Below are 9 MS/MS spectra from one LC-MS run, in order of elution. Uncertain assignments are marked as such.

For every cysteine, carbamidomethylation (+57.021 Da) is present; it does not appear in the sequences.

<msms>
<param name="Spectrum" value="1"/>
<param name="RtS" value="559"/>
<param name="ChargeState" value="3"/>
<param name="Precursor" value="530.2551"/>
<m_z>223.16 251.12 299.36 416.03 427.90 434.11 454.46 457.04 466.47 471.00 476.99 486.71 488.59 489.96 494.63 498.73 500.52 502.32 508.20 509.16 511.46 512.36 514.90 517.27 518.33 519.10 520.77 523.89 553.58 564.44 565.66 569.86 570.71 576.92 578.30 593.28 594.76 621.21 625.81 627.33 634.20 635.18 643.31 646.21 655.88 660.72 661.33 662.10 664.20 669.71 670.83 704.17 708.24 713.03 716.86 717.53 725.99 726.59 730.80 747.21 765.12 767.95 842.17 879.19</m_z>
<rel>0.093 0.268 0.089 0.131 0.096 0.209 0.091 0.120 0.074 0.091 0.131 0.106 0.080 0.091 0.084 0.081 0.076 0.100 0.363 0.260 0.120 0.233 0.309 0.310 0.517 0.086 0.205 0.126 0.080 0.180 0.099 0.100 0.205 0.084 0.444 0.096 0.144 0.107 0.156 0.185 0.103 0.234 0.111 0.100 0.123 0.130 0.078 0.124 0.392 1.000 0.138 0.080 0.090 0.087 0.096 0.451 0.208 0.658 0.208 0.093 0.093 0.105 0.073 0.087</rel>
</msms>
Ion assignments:
434.11 → y4+
664.20 → y6+
879.19 → y8+
669.71 → y12++
726.59 → y13++
251.12 → b2+
466.47 → b4+
520.77 → b9++
578.30 → b10++
646.21 → y6-H2O+
223.16 → a2+
ID: HISKDENTS(fo)DLSSK
Match confidence: 0.85
Molecular formula: C64H105N19O28 | Intensity explained: 31% | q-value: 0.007 | Order taken from the database: S3-K4, D5-E6, N7-T8, L11-K14

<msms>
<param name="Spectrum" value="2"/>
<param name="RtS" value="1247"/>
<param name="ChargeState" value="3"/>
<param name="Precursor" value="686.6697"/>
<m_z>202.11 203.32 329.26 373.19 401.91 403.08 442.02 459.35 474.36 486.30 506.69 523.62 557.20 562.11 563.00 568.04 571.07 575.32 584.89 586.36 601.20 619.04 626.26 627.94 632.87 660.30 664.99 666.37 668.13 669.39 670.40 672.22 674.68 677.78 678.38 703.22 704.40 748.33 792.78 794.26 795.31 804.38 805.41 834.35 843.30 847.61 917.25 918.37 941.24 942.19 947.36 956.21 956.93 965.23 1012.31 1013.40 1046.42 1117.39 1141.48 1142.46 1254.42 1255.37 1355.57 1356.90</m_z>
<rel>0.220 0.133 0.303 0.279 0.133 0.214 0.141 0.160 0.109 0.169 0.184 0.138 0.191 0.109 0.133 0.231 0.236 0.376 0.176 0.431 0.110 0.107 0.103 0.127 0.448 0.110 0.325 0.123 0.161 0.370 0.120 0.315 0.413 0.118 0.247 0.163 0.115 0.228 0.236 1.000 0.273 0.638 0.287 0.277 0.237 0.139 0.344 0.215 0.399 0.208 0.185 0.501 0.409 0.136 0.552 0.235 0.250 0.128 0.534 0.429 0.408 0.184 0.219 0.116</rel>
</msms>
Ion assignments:
373.19 → y3+
474.36 → y4+
575.32 → y5+
703.22 → y6+
804.38 → y7+
917.25 → y8+
459.35 → y8++
1046.42 → y9+
523.62 → y9++
1117.39 → y10+
632.87 → y11++
794.26 → b7+
941.24 → b8+
1012.31 → b9+
506.69 → b9++
1141.48 → b10+
571.07 → b10++
1254.42 → b11+
627.94 → b11++
1355.57 → b12+
678.38 → b12++
792.78 → b14++
843.30 → b15++
956.21 → b17++
557.20 → y5-H2O+
562.11 → b10-H2O++
669.39 → b12-H2O++
834.35 → b15-H2O++
947.36 → b17-H2O++
795.31 → b7+ 13C
805.41 → y7+ 13C
918.37 → y8+ 13C
942.19 → b8+ 13C
1013.40 → b9+ 13C
1142.46 → b10+ 13C
1255.37 → b11+ 13C
ID: RNM(diox)TGSDFAEITKTTPEK
Match confidence: 0.80

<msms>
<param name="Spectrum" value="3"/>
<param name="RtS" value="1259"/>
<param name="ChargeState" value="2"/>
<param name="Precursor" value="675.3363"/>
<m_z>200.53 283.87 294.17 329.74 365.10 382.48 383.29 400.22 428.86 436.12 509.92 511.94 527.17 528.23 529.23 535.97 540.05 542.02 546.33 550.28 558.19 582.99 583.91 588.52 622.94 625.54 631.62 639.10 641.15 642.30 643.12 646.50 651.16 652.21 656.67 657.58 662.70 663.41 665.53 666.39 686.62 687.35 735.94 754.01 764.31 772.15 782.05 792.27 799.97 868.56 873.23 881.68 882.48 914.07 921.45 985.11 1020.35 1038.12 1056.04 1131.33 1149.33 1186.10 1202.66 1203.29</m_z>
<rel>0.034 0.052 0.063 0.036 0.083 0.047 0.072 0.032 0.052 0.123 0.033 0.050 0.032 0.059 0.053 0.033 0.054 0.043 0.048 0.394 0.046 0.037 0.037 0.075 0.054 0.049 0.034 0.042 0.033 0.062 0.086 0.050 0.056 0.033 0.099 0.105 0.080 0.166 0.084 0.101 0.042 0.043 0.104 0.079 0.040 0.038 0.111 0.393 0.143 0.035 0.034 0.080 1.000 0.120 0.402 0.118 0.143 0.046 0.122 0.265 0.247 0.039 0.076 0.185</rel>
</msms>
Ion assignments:
294.17 → y2+
365.10 → y3+
436.12 → y4+
550.28 → y5+
663.41 → y6+
792.27 → y7+
921.45 → y8+
1020.35 → y9+
1149.33 → y10+
558.19 → b5+
687.35 → b6+
914.07 → b8+
985.11 → b9+
1203.29 → b11+
1131.33 → y10-H2O+
540.05 → b5-H2O+
666.39 → parent-H2O++
ID: TVT(fo)VEEINAAM(ox)K
Match confidence: 0.85
Molecular formula: C56H96N14O22S | Intensity explained: 44% | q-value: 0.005 | Order taken from the database: T1-V2

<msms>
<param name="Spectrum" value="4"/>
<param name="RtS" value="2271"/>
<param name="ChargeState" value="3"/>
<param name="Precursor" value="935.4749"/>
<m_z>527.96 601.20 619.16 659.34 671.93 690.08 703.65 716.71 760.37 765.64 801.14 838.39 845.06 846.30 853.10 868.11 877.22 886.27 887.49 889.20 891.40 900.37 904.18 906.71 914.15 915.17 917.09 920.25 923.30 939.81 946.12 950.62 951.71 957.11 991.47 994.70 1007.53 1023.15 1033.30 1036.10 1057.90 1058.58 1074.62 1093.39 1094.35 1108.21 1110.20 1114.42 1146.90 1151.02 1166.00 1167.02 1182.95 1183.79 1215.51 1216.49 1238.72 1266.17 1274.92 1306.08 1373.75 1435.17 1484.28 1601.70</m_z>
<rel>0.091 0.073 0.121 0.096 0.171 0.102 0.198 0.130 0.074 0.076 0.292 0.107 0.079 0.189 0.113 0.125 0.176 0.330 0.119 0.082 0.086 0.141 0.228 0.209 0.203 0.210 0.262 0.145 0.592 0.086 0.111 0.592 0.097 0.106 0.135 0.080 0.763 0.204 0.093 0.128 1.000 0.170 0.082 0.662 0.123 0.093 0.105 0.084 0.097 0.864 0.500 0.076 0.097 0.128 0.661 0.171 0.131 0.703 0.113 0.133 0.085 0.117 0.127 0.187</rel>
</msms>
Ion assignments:
1074.62 → y10+
716.71 → y14++
1601.70 → y16+
1007.53 → y20++
1057.90 → y21++
1093.39 → y22++
1151.02 → y23++
1266.17 → y25++
619.16 → b6+
690.08 → b7+
1373.75 → b14+
601.20 → b6-H2O+
906.71 → y27+++ or y18-H2O++
1215.51 → b25++ or y24++
ID: SGETEDATIADIAVATNAGQIKTGS(fo)LSR
Match confidence: 0.30
Alternatives: SGETEDATIADIAVATNAGQIKTGSLS(fo)R, probability 0.30; SGETEDATIADIAVATNAGQIKT(fo)GSLSR, probability 0.20

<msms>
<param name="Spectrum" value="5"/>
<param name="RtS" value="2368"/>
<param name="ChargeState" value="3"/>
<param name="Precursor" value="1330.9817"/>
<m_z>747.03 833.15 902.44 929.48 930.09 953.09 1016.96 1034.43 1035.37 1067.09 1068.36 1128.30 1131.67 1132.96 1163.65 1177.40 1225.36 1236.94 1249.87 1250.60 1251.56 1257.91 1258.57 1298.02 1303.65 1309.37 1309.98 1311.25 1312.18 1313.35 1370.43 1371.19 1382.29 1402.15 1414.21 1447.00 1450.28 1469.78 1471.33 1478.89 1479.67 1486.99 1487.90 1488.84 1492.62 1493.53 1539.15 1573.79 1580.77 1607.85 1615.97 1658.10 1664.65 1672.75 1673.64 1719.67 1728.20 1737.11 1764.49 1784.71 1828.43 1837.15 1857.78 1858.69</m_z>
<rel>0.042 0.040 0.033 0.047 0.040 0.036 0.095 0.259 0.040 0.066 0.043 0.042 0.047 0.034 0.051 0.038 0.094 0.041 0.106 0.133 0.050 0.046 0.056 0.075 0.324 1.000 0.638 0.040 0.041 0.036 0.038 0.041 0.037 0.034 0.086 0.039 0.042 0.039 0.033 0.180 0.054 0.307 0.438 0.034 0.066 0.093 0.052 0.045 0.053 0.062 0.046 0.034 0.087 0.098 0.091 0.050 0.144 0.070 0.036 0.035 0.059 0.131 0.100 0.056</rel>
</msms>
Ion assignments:
1034.43 → y10+
1163.65 → y11+
1250.60 → y12+
1492.62 → y14+
1857.78 → y17+
1402.15 → y25++
1486.99 → y27++
1615.97 → y30++
1672.75 → y31++
1837.15 → y34++
1225.36 → y34+++
902.44 → b9+
1067.09 → b20++
1249.87 → b23++
1414.21 → b26++
1478.89 → b27++
1035.37 → y10+ 13C
1251.56 → y12+ 13C
1858.69 → y17+ 13C
ID: M(ox)AVAEQNAADGLLGKEIEYISYDNKSEPSESTSVATR picked at isotope +1
Match confidence: 0.90
Molecular formula: C168H269N45O65S | Intensity explained: 30% | Order taken from the database: M1-V3, A4-Q6, G11-L12, L13-I20, S21-D23, N24-K25, P28-R37

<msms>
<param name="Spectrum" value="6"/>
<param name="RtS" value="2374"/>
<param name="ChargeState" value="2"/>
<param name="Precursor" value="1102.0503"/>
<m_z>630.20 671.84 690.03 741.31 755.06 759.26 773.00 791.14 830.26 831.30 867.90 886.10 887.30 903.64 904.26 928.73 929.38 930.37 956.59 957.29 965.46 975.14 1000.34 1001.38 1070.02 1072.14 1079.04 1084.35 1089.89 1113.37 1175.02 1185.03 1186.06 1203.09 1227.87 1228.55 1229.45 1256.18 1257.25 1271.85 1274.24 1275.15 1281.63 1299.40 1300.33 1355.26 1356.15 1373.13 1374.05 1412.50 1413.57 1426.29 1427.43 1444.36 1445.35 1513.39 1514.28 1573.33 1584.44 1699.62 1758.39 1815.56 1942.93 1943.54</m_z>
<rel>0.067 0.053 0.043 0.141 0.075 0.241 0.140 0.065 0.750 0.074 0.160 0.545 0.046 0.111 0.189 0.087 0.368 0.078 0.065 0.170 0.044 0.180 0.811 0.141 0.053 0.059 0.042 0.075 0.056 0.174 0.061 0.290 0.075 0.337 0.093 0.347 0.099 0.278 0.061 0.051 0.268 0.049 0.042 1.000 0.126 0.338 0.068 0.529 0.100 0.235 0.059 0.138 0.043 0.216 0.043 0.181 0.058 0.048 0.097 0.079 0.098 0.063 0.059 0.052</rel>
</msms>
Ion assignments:
630.20 → y6+
759.26 → y7+
830.26 → y8+
929.38 → y9+
1000.34 → y10+
1113.37 → y11+
1228.55 → y12+
1299.40 → y13+
1412.50 → y14+
1513.39 → y15+
1584.44 → y16+
1699.62 → y17+
965.46 → y19++
690.03 → b7+
791.14 → b8+
904.26 → b9+
975.14 → b10+
1203.09 → b12+
1274.24 → b13+
1444.36 → b15+
1573.33 → b16+
1758.39 → b18+
1815.56 → b19+
1943.54 → b20+
671.84 → b7-H2O+
773.00 → b8-H2O+
886.10 → b9-H2O+
957.29 → b10-H2O+
1072.14 → b11-H2O+
1256.18 → b13-H2O+
1355.26 → b14-H2O+
1426.29 → b15-H2O+
831.30 → y8+ 13C
887.30 → b9-H2O+ 13C
930.37 → y9+ 13C
1001.38 → y10+ 13C
1229.45 → y12+ 13C
1257.25 → b13-H2O+ 13C
1275.15 → b13+ 13C
1300.33 → y13+ 13C
1356.15 → b14-H2O+ 13C
1413.57 → y14+ 13C
1427.43 → b15-H2O+ 13C
1445.35 → b15+ 13C
1514.28 → y15+ 13C
ID: SGETEDATIADIAVAT(fo)NAGQIK
Match confidence: 0.90
Molecular formula: C91H151N25O38 | Intensity explained: 80% | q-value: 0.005 | Order taken from the database: S1-E3, T4-E5, N17-A18, I21-K22

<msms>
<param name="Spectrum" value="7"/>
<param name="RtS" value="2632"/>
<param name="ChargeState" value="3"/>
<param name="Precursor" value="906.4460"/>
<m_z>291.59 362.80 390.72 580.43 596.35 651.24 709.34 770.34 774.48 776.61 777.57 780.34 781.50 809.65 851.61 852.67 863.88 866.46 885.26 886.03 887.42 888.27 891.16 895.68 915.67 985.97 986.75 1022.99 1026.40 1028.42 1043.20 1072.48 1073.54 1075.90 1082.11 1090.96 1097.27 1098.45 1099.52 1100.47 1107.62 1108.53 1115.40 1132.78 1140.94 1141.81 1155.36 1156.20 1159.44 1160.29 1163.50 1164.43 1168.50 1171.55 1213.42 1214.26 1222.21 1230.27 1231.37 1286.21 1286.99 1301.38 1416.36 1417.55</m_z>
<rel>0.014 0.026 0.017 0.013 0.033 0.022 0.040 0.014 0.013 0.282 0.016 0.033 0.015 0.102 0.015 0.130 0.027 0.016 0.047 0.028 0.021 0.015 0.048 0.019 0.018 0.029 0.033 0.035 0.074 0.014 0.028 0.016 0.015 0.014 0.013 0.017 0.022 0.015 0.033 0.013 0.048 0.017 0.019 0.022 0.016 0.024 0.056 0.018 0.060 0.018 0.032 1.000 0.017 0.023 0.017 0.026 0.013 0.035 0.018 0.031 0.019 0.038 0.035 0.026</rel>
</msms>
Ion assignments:
1159.44 → y9+
1230.27 → y10+
809.65 → y14++
1022.99 → y18++
1164.43 → y21++
776.61 → y21+++
887.42 → b9+
1099.52 → b11+
1100.47 → b11+ 13C
1160.29 → y9+ 13C
1231.37 → y10+ 13C
ID: AGYVPGKDVVLAMDAASS(fo)EFYNKEK
Match confidence: 0.65
Alternatives: AGYVPGKDVVLAMDAAS(fo)SEFYNKEK, probability 0.20

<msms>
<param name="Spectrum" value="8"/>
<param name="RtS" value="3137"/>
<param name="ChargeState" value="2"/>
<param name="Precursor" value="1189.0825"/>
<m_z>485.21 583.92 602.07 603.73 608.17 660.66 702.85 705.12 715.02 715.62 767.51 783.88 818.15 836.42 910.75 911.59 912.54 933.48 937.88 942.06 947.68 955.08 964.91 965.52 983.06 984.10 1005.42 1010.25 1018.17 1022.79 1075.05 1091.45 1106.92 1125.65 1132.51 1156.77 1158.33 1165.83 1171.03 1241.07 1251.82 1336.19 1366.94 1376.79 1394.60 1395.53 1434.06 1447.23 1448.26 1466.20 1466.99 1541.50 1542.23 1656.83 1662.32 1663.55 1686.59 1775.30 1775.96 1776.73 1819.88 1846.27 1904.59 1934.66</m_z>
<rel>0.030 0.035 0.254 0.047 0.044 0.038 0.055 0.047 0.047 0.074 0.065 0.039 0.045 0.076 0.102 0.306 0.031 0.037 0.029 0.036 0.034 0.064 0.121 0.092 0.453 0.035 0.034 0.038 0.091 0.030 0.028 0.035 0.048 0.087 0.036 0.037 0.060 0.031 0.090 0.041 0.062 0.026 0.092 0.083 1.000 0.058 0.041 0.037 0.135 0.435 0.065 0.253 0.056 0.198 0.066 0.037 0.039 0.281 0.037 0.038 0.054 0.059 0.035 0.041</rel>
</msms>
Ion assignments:
602.07 → y6+
911.59 → y9+
1125.65 → y11+
1394.60 → y14+
1541.50 → y15+
1656.83 → y16+
1819.88 → y17+
910.75 → y17++
1075.05 → y20++
836.42 → b7+
983.06 → b8+
1775.96 → b16+
1376.79 → y14-H2O+
965.52 → b8-H2O+
912.54 → y9+ 13C
984.10 → b8+ 13C
1395.53 → y14+ 13C
ID: DLLTDYDFPGDDVPVIAGS(fo)ALR
Match confidence: 0.75

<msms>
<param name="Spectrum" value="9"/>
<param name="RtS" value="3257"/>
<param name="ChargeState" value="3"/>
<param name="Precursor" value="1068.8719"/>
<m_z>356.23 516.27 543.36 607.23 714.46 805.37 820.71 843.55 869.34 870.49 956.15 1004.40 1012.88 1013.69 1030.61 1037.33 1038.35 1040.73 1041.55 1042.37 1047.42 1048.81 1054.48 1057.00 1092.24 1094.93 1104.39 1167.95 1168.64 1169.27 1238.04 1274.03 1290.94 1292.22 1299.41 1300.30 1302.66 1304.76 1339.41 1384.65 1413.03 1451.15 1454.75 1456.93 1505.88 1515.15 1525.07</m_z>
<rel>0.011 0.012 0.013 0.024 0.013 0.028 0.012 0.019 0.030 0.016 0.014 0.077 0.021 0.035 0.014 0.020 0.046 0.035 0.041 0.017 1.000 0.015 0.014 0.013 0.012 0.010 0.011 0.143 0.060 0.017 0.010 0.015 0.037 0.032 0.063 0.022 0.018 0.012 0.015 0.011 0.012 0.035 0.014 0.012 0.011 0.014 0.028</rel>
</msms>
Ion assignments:
1012.88 → y18++
1167.95 → y20++
1299.41 → y22++
1451.15 → y25++
607.23 → b5+
869.34 → b7+
1037.33 → b17++
870.49 → b7+ 13C
ID: M(ox)RTSDFDFYLPEELIAQTPLLDRSSSR picked at isotope +1
Match confidence: 0.90
Molecular formula: C140H219N37O47S | Intensity explained: 16% | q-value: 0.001 | Order taken from the database: M1-R2, T3-D5, F6-D7, F8-Y9, L10-Q17, T18-R27

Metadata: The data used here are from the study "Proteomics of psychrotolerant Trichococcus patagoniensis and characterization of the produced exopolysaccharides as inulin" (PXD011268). Organism(s): Trichococcus patagoniensis. The study examines cold adaptation in the psychrotolerant bacterium Trichococcus patagoniensis, which grows best at 30 °C but can grow below 0 °C and produces exopolysaccharide in the cold. Proteomes of cells grown at 0 °C and 30 °C were compared in quadruplicate cultures. Each sample was split into 4 gel slices, and the exopolysaccharide was characterised. The sample: strain: DSM 18806T; material: cells; treatment: growth at 0 °C; extract: French press lysate, in-gel tryptic digest; fraction: gel slice c. Cleavage enzyme: trypsin. Acquisition details: instrument LTQ Orbitrap, fragmentation CID. Fragment tolerance: 0.5 m/z.